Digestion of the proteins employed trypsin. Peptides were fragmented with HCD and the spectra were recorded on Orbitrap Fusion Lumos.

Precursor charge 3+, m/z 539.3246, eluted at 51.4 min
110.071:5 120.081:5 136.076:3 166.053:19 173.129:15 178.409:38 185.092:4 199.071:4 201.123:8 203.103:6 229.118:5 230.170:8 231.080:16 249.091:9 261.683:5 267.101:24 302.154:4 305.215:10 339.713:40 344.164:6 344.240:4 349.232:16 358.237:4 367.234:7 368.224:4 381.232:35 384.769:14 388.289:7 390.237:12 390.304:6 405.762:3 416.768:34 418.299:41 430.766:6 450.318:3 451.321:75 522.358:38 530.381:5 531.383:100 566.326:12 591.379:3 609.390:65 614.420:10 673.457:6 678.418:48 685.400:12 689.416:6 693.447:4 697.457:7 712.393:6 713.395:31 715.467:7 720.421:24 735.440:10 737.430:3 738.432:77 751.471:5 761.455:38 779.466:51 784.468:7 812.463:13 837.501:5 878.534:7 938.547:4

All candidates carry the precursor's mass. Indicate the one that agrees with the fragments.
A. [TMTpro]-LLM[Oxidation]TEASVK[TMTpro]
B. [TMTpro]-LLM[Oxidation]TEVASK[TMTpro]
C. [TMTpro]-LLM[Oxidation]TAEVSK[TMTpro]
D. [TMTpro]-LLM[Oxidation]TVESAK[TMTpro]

D; [TMTpro]-LLM[Oxidation]TVESAK[TMTpro].

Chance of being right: 99%
Ion assignments: internal TV-CO at 173.129, internal TV at 201.123, internal VE at 229.118, internal M[Oxidation]T-H2O at 231.080, internal M[Oxidation]T at 249.091, y2 2+ at 261.683, intact tag at 305.215, a1 at 390.304, b1 at 418.299, y1 at 451.321, y2 at 522.358, b2 at 531.383, y3-H2O at 591.379, y3 at 609.390, b3-CH4SO at 614.420, b3 at 678.418, b4-CH4SO at 715.467, y4-H2O at 720.421, y4 at 738.432, a4 at 751.471, b4-H2O at 761.455, b4 at 779.466, y5 at 837.501, b5 at 878.534, y6 at 938.547